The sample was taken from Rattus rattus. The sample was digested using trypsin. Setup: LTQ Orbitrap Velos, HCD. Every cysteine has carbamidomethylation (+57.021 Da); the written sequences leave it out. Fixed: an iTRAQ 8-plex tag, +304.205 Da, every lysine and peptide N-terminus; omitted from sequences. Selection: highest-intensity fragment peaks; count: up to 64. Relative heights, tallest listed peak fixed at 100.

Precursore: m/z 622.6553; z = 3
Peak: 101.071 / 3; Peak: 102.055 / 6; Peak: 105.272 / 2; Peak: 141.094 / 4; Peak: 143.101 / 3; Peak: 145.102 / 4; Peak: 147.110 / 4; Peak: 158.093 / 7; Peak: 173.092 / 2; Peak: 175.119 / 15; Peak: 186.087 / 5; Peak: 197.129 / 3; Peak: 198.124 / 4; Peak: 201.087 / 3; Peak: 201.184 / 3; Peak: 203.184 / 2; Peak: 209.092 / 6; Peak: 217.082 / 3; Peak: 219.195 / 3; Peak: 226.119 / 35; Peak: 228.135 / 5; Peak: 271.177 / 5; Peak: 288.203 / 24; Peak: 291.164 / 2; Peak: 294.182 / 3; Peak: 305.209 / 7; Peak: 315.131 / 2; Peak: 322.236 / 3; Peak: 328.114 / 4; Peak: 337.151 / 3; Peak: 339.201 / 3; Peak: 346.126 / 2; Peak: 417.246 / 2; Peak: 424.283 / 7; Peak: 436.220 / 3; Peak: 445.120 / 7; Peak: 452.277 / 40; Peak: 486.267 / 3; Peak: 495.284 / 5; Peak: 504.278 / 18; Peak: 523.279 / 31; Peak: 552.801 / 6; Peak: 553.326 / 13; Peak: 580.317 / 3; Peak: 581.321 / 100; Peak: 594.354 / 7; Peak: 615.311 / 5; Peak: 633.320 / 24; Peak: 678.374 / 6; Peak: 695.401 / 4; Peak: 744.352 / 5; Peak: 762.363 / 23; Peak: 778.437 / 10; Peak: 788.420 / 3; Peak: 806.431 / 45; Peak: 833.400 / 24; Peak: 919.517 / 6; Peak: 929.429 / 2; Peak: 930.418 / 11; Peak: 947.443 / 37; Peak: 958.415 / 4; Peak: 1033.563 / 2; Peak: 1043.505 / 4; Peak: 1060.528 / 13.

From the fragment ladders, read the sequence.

The precursor appears at m/z 622.6553 with charge 3+; its neutral mass is 1864.944 Da.

y-ion ladder, read starting at the C-terminus, from H2O plus a proton (19.018):
y1 175.119: +156.101 = R
y2 288.203: +113.084 = L/I
y3 417.246: +129.043 = E
y4 504.278: +87.032 = S
y5 633.320: +129.042 = E
y6 762.363: +129.043 = E
y7 833.400: +71.037 = A
y8 947.443: +114.043 = N
y9 1060.528: +113.085 = L/I
What remains between the final y ion and the whole peptide (MH+)? 805.42 = an open gap

b series, N-terminal end first, starting from the mass of a proton (1.007):
b1 452.277: +451.270 = F with the terminal +304.21
b2 581.321: +129.044 = E
b3 678.374: +97.053 = P
b4 806.431: +128.057 = Q
b5 919.517: +113.086 = L/I
b6 1033.563: +114.046 = N

FEPQINAEESEIR is the matched peptide, and its calculated mass is 1864.947 Da. The masses do not tell L from I, so that choice is not read from the ladders.

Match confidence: very strong, 99%
Fragment assignments: 101.071 (immonium Q) | 102.055 (immonium E) | 158.093 (y1-NH3) | 173.092 (int. AE-CO) | 175.119 (y1) | 186.087 (int. NA) | 198.124 (int. PQ-CO) | 201.087 (int. AE) | 217.082 (int. ES) | 226.119 (int. PQ) | 228.135 (int. IN) | 271.177 (y2-NH3) | 288.203 (y2) | 305.209 (tag ion) | 315.131 (int. NAE) | 328.114 (int. EES-H2O) | 339.201 (int. PQI) | 346.126 (int. EES) | 417.246 (y3) | 424.283 (a1) | 452.277 (b1) | 486.267 (y4-H2O) | 504.278 (y4) | 553.326 (a2) | 581.321 (b2) | 615.311 (y5-H2O) | 633.320 (y5) | 678.374 (b3) | 744.352 (y6-H2O) | 762.363 (y6) | 778.437 (a4) | 788.420 (b4-H2O) | 806.431 (b4) | 833.400 (y7) | 919.517 (b5) | 929.429 (y8-H2O) | 930.418 (y8-NH3) | 947.443 (y8) | 1033.563 (b6) | 1043.505 (y9-NH3) | 1060.528 (y9)